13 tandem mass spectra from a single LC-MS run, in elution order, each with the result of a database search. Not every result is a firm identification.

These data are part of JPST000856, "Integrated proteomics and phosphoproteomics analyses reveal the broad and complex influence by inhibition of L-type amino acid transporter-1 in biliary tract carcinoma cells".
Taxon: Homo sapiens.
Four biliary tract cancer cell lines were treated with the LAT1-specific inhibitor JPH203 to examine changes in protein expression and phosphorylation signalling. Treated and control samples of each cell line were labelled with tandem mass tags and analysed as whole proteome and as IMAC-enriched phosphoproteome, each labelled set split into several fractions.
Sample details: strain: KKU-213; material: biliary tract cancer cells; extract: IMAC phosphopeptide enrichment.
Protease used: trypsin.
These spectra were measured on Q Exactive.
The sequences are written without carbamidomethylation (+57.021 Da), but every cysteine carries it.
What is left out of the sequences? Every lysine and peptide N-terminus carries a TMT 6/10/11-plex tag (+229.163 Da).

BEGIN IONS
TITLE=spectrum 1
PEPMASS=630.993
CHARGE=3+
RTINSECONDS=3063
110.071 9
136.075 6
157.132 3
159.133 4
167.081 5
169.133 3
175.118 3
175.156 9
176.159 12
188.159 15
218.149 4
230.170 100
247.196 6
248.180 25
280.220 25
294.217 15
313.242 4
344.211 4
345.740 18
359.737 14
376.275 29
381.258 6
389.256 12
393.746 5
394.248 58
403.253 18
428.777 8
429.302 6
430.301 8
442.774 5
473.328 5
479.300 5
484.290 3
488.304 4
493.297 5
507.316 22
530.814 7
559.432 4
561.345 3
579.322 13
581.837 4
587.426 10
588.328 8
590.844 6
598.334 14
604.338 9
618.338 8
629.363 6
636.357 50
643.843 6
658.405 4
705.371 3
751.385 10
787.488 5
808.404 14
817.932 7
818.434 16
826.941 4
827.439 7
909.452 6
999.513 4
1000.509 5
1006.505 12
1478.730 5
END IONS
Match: KMSPT[Phospho]GN[Deamidated]EMK (75%)
Assigned peaks: 376.275 is y1, 507.316 is y2, 636.357 is y3, 751.385 is y4, 808.404 is y5, 587.426 is b1, 294.217 is b1²⁺, 359.737 is b2²⁺, 403.253 is b3²⁺, 787.488 is b3-H2O, 394.248 is b3-H2O²⁺, 442.774 is b4-H2O²⁺, 493.297 is b5-H3PO4²⁺, 579.322 is b7-H3PO4²⁺, 643.843 is b8-H3PO4²⁺, 559.432 is a1, 598.334 is parent-H3PO4³⁺, 230.170 is whole tag

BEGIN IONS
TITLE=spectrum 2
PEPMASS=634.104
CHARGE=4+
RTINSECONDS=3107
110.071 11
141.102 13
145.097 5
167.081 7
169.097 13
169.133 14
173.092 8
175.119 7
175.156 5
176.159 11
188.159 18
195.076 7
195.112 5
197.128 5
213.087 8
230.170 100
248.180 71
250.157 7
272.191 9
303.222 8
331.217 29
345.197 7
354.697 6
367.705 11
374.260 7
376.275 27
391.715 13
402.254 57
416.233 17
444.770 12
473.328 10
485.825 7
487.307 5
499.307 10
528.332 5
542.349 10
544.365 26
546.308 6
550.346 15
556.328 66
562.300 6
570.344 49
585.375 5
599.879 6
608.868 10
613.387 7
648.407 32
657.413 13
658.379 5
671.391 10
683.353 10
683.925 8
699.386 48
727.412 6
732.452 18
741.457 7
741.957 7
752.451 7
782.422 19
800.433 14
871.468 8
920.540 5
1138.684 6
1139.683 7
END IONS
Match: TAPAETATPAPVEKS[Phospho]PAK (99%)
Cleavage: one end was not made by the enzyme; Residues the ladder does not order: T8-S15, P16-A17
Assigned peaks: 376.275 is y1, 544.365 is y3, 331.217 is b1, 402.254 is b2, 499.307 is b3, 570.344 is b4, 699.386 is b5, 800.433 is b6, 871.468 is b7, 613.387 is y4-H3PO4, 485.825 is y5-H3PO4²⁺, 550.346 is y6-H3PO4²⁺, 599.879 is y7-H3PO4²⁺, 648.407 is y8-H3PO4²⁺, 683.925 is y9-H3PO4²⁺, 732.452 is y10-H3PO4²⁺, 782.422 is b6-H2O, 303.222 is a1, 374.260 is a2, 542.349 is a4, 671.391 is a5, 141.102 is internal AP-CO, 145.097 is internal TA-CO, 169.097 is internal AP, 169.133 is internal PV-CO, 173.092 is internal TA, 197.128 is internal PV, 487.307 is internal EK, 230.170 is whole tag

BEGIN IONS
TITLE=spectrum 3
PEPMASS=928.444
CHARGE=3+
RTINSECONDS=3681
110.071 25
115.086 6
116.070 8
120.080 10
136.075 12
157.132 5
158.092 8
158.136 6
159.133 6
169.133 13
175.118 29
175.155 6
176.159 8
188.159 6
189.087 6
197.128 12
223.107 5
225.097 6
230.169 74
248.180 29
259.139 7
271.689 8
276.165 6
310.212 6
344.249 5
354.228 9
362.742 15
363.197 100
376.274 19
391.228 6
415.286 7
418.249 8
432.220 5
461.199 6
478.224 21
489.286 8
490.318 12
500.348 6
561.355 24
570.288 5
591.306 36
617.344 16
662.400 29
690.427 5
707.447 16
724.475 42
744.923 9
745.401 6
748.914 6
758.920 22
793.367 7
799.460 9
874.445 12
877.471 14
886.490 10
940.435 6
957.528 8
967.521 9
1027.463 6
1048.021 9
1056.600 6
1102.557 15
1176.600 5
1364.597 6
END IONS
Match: RRLSPPSSSAAS[Phospho]SYSFSDLN[Deamidated]STR (60%)
Assigned peaks: 175.118 is y1, 276.165 is y2, 363.197 is y3, 478.224 is y4, 591.306 is y5, 793.367 is y7, 940.435 is y8, 1027.463 is y9, 271.689 is b2²⁺, 158.092 is y1-NH3, 259.139 is y2-NH3, 461.199 is y4-NH3, 724.475 is b4-H2O, 362.742 is b4-H2O²⁺, 1048.021 is b18-H3PO4²⁺, 120.080 is imm. F, 136.075 is imm. Y, 230.169 is whole tag

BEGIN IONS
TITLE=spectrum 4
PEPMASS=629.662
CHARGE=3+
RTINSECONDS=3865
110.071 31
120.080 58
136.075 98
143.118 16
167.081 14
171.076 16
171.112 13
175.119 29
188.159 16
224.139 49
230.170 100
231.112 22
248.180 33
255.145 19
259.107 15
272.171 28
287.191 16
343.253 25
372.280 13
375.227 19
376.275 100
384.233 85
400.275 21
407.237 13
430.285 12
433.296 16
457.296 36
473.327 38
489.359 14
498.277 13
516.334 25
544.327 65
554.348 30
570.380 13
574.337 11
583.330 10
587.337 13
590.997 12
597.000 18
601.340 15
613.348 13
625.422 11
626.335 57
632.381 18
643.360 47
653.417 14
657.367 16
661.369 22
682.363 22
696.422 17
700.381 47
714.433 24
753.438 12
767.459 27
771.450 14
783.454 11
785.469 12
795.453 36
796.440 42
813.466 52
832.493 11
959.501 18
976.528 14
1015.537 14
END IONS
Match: GLGSSS[Phospho]LYGLGASRPR (50%); else GLGSS[Phospho]SLYGLGASRPR (45%)
Assigned peaks, assuming the first: 175.119 is y1, 272.171 is y2, 643.360 is y6, 813.466 is y8, 407.237 is y8²⁺, 976.528 is y9, 287.191 is b1, 400.275 is b2, 457.296 is b3, 544.327 is b4, 255.145 is y2-NH3, 498.277 is y4-NH3, 626.335 is y6-NH3, 795.453 is y8-H2O, 796.440 is y8-NH3, 959.501 is y9-NH3, 613.348 is b5-H2O, 700.381 is b6-H3PO4, 372.280 is a2, 516.334 is a4, 597.000 is parent-H3PO4³⁺, 136.075 is imm. Y, 230.170 is whole tag

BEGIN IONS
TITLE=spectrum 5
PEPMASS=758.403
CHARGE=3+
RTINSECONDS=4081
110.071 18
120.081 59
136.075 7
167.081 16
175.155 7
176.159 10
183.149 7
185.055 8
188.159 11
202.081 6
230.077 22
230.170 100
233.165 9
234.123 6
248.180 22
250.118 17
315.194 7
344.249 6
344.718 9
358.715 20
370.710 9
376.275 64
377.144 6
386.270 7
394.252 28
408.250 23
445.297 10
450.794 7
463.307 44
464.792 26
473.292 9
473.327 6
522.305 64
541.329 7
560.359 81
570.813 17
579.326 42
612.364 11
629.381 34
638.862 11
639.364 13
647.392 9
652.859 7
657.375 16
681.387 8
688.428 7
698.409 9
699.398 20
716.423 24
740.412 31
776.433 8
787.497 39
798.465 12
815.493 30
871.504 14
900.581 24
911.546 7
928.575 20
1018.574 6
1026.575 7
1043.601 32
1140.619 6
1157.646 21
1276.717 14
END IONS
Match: RTAASVLN[Deamidated]NFIES[Phospho]PSK (90%)
Residues the ladder does not order: T2-S5, I11-S13
Assigned peaks: 376.275 is y1, 463.307 is y2, 560.359 is y3, 386.270 is b1, 716.423 is b5, 358.715 is b5²⁺, 815.493 is b6, 408.250 is b6²⁺, 928.575 is b7, 464.792 is b7²⁺, 1043.601 is b8, 522.305 is b8²⁺, 1157.646 is b9, 579.326 is b9²⁺, 652.859 is b10²⁺, 445.297 is y2-H2O, 871.504 is y6-H3PO4, 1018.574 is y7-H3PO4, 541.329 is b3-NH3, 612.364 is b4-NH3, 698.409 is b5-H2O, 699.398 is b5-NH3, 798.465 is b6-NH3, 911.546 is b7-NH3, 1026.575 is b8-NH3, 1140.619 is b9-NH3, 570.813 is b9-NH3²⁺, 688.428 is a5, 787.497 is a6, 900.581 is a7, 202.081 is internal N[Deamidated]N-CO, 230.077 is internal N[Deamidated]N, 377.144 is internal N[Deamidated]NF, 120.081 is imm. F, 230.170 is whole tag

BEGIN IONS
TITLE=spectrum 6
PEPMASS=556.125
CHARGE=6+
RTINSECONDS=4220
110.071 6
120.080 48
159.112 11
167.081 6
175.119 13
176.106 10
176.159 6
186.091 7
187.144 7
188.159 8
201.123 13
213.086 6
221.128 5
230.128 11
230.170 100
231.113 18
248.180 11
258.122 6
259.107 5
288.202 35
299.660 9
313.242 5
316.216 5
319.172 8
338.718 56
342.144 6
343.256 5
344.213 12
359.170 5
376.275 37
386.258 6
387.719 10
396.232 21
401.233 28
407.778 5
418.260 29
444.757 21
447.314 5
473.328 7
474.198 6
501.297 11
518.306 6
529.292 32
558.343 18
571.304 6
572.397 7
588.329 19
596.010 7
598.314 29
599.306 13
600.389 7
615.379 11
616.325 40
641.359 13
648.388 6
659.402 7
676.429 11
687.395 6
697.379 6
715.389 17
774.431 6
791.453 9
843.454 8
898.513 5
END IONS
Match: GGGQSVQFT[Phospho]DIETLKQESPN[Deamidated]GSRK (90%)
Residues the ladder does not order: G1-G2, F8-S18, G21-R23
Assigned peaks: 376.275 is y1, 676.429 is y4, 338.718 is y4²⁺, 791.453 is y5, 396.232 is y5²⁺, 444.757 is y6²⁺, 344.213 is b2, 401.233 is b3, 529.292 is b4, 616.325 is b5, 715.389 is b6, 843.454 is b7, 659.402 is y4-NH3, 774.431 is y5-NH3, 387.719 is y5-NH3²⁺, 598.314 is b5-H2O, 697.379 is b6-H2O, 316.216 is a2, 501.297 is a4, 588.329 is a5, 687.395 is a6, 213.086 is internal PN[Deamidated], 572.397 is internal TLK, 120.080 is imm. F, 230.170 is whole tag

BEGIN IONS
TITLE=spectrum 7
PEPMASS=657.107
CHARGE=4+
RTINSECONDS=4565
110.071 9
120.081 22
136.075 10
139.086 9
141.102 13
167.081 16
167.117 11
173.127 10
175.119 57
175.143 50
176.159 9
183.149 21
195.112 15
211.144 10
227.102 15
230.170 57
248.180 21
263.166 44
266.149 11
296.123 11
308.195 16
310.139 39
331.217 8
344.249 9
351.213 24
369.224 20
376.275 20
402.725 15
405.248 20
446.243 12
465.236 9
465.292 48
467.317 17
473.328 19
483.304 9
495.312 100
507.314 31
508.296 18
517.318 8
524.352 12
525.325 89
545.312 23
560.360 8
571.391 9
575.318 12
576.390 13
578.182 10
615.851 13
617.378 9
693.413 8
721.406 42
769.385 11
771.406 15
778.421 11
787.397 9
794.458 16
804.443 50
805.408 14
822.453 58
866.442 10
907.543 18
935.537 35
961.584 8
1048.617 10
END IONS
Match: PPAPETLLAPPPLPST[Phospho]PDPPRR (45%); else PPAPETLLAPPPLPS[Phospho]TPDPPRR (40%)
Assigned peaks, assuming the first: 175.119 is y1, 331.217 is y2, 525.325 is y4, 263.166 is y4²⁺, 495.312 is b3, 721.406 is b5, 822.453 is b6, 935.537 is b7, 1048.617 is b8, 507.314 is y4-H2O, 508.296 is y4-NH3, 804.443 is b6-H2O, 467.317 is a3, 693.413 is a5, 794.458 is a6, 907.543 is a7, 266.149 is internal PAP, 308.195 is internal PPL, 310.139 is internal PDP, 351.213 is internal PPR, 405.248 is internal PPPL, 578.182 is internal PST[Phospho]PD, 230.170 is whole tag

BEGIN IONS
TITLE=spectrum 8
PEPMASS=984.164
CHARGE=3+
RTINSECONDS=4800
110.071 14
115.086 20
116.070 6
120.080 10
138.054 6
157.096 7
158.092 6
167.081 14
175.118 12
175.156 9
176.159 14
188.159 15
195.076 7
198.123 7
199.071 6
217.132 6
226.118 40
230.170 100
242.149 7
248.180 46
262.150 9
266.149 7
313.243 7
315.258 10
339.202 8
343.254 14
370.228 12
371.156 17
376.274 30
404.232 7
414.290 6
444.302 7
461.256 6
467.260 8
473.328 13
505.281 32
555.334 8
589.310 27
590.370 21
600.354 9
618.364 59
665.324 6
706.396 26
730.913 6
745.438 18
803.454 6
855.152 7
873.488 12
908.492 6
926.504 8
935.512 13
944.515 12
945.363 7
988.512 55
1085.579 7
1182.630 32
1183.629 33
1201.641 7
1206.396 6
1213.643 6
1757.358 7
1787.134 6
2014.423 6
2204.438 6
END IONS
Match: SSTLPSADPQLQSQPSLNLS[Phospho]PVMSR with an M+1 precursor (75%); else SSTLPSADPQLQSQPS[Phospho]LNLSPVMSR with an M+1 precursor (10%)
Assigned peaks, assuming the first: 175.118 is y1, 262.150 is y2, 589.310 is y5, 404.232 is b2, 505.281 is b3, 618.364 is b4, 873.488 is b7, 988.512 is b8, 158.092 is y1-NH3, 1182.630 is y11-H3PO4, 600.354 is b4-H2O, 590.370 is a4, 339.202 is internal PQL, 371.156 is internal PSAD, 467.260 is internal PQLQ, 230.170 is whole tag, 1183.629 is y11-H3PO4+i

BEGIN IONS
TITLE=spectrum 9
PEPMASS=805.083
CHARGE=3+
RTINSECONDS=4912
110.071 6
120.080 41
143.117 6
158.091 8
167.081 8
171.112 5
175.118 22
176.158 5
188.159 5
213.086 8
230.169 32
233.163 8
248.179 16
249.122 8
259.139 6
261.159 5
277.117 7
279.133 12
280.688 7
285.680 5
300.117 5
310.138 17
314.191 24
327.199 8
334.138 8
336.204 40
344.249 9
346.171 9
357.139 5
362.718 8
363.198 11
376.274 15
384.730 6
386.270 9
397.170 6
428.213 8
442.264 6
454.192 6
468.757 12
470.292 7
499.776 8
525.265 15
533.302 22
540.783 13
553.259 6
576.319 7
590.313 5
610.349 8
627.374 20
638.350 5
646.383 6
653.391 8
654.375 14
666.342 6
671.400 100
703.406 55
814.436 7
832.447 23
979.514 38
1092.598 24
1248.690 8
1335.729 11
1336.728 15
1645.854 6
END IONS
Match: RTT[Phospho]TPPDSGVLFEGLGISTR (50%); else RTTT[Phospho]PPDSGVLFEGLGISTR (40%); else RT[Phospho]TTPPDSGVLFEGLGISTR (5%)
Assigned peaks, assuming the first: 175.118 is y1, 363.198 is y3, 533.302 is y5, 646.383 is y6, 703.406 is y7, 832.447 is y8, 979.514 is y9, 1092.598 is y10, 1248.690 is y12, 1335.729 is y13, 386.270 is b1, 158.091 is y1-NH3, 259.139 is y2-NH3, 346.171 is y3-NH3, 814.436 is y8-H2O, 470.292 is b2-NH3, 285.680 is b3-H3PO4²⁺, 671.400 is b4-H3PO4, 336.204 is b4-H3PO4²⁺, 384.730 is b5-H3PO4²⁺, 1336.728 is b11-H3PO4, 143.117 is internal GL-CO, 171.112 is internal GL, 213.086 is internal PD, 233.163 is internal LF-CO, 249.122 is internal FE-CO, 261.159 is internal LF, 277.117 is internal FE, 300.117 is internal PDS, 310.138 is internal PPD, 334.138 is internal FEG, 357.139 is internal PDSG, 397.170 is internal PPDS, 454.192 is internal PPDSG, 553.259 is internal PPDSGV, 120.080 is imm. F, 230.169 is whole tag

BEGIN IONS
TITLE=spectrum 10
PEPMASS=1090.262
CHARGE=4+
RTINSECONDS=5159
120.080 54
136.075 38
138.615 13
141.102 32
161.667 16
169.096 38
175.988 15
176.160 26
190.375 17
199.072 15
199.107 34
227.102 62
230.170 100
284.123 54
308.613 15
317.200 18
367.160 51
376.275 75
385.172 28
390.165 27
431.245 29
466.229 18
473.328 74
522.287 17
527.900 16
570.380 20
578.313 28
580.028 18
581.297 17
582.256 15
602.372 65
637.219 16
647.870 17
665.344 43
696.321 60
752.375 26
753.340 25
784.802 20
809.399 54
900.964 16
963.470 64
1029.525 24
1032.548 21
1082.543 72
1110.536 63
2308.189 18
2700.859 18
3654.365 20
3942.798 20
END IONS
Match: SNFSSGPGFPEYGYPADTVWPAM[Oxidation]EQVSSRPTS[Phospho]PEK with an M+1 precursor (60%); else SNFSSGPGFPEY[Phospho]GYPADTVWPAM[Oxidation]EQVSSRPTSPEK with an M+1 precursor (5%); else SNFSSGPGFPEYGYPADTVWPAM[Oxidation]EQVSSRPT[Phospho]SPEK with an M+1 precursor (5%); else SNFSSGPGFPEYGY[Phospho]PADTVWPAM[Oxidation]EQVSSRPTSPEK with an M+1 precursor (5%)
Assigned peaks, assuming the first: 376.275 is y1, 602.372 is y3, 317.200 is b1, 431.245 is b2, 578.313 is b3, 665.344 is b4, 752.375 is b5, 809.399 is b6, 963.470 is b8, 1110.536 is b9, 3942.798 is y34-H3PO4, 1082.543 is a9, 284.123 is internal PAD, 385.172 is internal PADT, 390.165 is internal PEY, 120.080 is imm. F, 136.075 is imm. Y, 230.170 is whole tag

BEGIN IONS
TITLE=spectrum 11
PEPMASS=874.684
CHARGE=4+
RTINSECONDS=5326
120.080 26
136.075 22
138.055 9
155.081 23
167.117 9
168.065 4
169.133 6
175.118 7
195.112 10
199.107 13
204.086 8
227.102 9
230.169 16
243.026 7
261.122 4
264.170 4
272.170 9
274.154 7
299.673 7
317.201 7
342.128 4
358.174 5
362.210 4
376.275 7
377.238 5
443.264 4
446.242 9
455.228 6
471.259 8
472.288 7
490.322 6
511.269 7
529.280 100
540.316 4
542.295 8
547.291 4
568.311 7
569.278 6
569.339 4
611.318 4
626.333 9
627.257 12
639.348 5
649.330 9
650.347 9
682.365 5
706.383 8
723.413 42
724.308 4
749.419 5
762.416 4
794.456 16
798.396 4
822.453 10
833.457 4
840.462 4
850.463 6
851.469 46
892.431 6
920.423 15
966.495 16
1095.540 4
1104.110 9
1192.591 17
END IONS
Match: SETPPVPPPPPY[Phospho]LASYPGFPEN[Deamidated]GAPGPPISR (90%)
Residues the ladder does not order: P4-V6, P7-F19, P25-G26, P28-S30
Assigned peaks: 175.118 is y1, 472.288 is y4, 569.339 is y5, 723.413 is y7, 362.210 is y7²⁺, 794.456 is y8, 851.469 is y9, 966.495 is y10, 1095.540 is y11, 1192.591 is y12, 317.201 is b1, 446.242 is b2, 547.291 is b3, 840.462 is b6, 706.383 is y7-NH3, 833.457 is y9-H2O, 529.280 is b3-H2O, 626.333 is b4-H2O, 822.453 is b6-H2O, 155.081 is internal PG, 167.117 is internal PP-CO, 195.112 is internal PP, 199.107 is internal TP, 227.102 is internal PE, 261.122 is internal YP, 342.128 is internal PEN[Deamidated], 120.080 is imm. F, 136.075 is imm. Y, 230.169 is whole tag

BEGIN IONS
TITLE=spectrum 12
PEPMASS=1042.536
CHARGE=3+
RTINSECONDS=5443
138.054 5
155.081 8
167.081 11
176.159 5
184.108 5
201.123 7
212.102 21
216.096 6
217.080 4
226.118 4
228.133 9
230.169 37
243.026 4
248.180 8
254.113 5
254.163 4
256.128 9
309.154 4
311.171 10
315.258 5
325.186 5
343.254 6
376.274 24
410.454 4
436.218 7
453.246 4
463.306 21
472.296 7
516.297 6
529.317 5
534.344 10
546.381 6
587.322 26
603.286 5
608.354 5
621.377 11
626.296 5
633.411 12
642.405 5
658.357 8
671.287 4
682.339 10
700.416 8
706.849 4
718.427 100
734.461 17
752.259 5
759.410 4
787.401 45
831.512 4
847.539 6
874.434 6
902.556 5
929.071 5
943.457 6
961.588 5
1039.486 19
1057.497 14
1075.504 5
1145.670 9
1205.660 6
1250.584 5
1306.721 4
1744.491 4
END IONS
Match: LEDAESSNPNLQS[Phospho]LLSTDALPSASK (60%); else LEDAESS[Phospho]NPNLQSLLSTDALPSASK (30%); else LEDAESSNPNLQSLLS[Phospho]TDALPSASK (5%)
Assigned peaks, assuming the first: 376.274 is y1, 463.306 is y2, 534.344 is y3, 621.377 is y4, 718.427 is y5, 831.512 is y6, 902.556 is y7, 1205.660 is y10, 343.254 is b1, 472.296 is b2, 587.322 is b3, 658.357 is b4, 787.401 is b5, 874.434 is b6, 1075.504 is b8, 700.416 is y5-H2O, 943.457 is b7-H2O, 1057.497 is b8-H2O, 315.258 is a1, 759.410 is a5, 184.108 is internal NP-CO, 201.123 is internal LS, 212.102 is internal NP, 217.080 is internal ES, 228.133 is internal NL, 256.128 is internal PSA, 325.186 is internal PNL, 453.246 is internal PNLQ, 230.169 is whole tag

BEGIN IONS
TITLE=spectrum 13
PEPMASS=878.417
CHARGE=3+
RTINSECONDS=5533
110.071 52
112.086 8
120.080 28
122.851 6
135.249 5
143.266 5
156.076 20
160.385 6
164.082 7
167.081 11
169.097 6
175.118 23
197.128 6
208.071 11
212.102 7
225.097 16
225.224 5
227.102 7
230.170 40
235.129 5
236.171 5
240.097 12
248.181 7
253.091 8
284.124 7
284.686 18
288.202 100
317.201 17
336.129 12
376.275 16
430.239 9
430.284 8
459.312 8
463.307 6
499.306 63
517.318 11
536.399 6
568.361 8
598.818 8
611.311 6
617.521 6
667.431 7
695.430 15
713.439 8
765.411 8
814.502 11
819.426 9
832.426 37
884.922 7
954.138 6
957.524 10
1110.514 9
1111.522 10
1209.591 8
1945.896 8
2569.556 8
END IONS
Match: SLSPVFNHT[Phospho]MVYDGFGPADLR with an M+1 precursor (45%); else SLSPVFN[Deamidated]HT[Phospho]MVYDGFGPADLR (35%); else SLS[Phospho]PVFNHTMVYDGFGPADLR with an M+1 precursor (10%)
Assigned peaks, assuming the first: 175.118 is y1, 288.202 is y2, 832.426 is y8, 1110.514 is y10, 1209.591 is y11, 317.201 is b1, 430.284 is b2, 517.318 is b3, 713.439 is b5, 611.311 is y6-NH3, 499.306 is b3-H2O, 695.430 is b5-H2O, 957.524 is b7-NH3, 169.097 is internal PA, 197.128 is internal PV, 284.124 is internal PAD, 110.071 is imm. H, 112.086 is imm. R-NH3, 120.080 is imm. F, 230.170 is whole tag, 1111.522 is y10+i